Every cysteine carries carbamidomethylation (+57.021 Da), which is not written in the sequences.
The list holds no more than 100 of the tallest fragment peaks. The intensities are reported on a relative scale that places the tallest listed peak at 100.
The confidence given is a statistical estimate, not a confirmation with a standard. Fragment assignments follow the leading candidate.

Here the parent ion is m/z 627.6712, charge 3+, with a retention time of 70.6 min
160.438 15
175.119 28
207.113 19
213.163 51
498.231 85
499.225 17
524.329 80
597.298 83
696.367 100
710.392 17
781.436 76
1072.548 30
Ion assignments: 175.119 is y1 | 524.329 is y4 | 710.392 is y6 | 781.436 is y7 | 1072.548 is y10 | 498.231 is b4 | 597.298 is b5 | 696.367 is b6
Proposed peptide: REPDVVIGSFAADHVIR [99%]
PTMs: none
Intensity explained: 83%
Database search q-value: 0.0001

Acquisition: The sample is from Microbacterium sp. LEw-1055. Experimental condition: strain: Viu22. The protein sample was treated with trypsin for digestion. Measurements were performed with Q Exactive HF as the instrument.